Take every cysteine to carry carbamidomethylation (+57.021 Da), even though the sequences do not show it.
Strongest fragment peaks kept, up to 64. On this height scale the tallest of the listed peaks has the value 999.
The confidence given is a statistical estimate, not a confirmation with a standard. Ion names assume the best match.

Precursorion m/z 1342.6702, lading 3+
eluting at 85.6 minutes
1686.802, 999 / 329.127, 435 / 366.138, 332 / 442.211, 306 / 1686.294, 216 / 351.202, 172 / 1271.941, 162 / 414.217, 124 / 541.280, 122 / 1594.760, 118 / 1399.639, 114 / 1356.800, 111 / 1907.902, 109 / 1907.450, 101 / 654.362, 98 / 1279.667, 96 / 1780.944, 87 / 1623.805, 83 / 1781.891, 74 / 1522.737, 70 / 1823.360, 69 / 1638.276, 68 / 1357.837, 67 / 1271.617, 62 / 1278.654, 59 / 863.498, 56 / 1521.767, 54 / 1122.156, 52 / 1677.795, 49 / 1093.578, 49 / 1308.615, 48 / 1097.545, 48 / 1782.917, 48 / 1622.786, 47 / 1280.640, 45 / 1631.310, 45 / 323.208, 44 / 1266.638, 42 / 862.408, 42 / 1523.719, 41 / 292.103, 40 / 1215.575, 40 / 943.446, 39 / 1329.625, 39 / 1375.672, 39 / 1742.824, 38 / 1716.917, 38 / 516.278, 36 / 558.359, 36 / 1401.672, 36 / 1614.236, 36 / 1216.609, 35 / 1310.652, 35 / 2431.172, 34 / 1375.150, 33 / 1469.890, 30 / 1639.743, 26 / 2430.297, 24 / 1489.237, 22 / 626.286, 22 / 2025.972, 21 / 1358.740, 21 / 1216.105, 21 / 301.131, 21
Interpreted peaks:
ion	m/z
internal-PAC	329.127
internal-IPAC	442.211
b5	541.280
y6	558.359
b6	654.362
y9	863.498
y11	1093.578
y22 2+	1215.575
y35 3+	1271.941
y13	1279.667
y24 2+	1308.615
y27 2+	1489.237
y15	1522.737
y29 2+	1594.760
y16	1623.805
y30 2+	1638.276
y31-H2O 2+	1677.795
y31 2+	1686.802
y33 2+	1823.360
y35 2+	1907.450
y19-H2O	2025.972
Ranking:
- VIPACLPSPNYVVADRTECFITGWGETQ(deam)GTFGAGLLK, 85%
Modifications: deamidation on Q28
Molecular formula: C181H277N45O55S2
Intensity explained: 53%
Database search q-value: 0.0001
Source protein: Plasminogen (PLG, P00747)
Precursor neutral mass: 4024.989 Da
Order not fixed by the main ion series: V1-I2, P3-A4, P9-N10, Y11-V13, A14-D15, R16-I21, G23-W24, G25-E26, T27-Q28, G29-F31, G32-K37

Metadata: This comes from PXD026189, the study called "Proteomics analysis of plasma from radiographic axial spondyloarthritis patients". organism=Homo sapiens. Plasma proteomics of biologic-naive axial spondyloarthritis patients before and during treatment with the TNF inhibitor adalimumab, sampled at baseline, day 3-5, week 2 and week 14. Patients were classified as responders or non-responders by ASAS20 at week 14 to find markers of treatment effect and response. Plasma depleted of six abundant proteins (Hu6 affinity cartridge), short SDS-PAGE migration, single band excised, trypsin digestion, label-free LC-MS/MS on Q Exactive HF. Sample details: material: depleted plasma; treatment: adalimumab; clinical group: axial spondyloarthritis, responder. Cleaved with trypsin. Run on Q Exactive HF.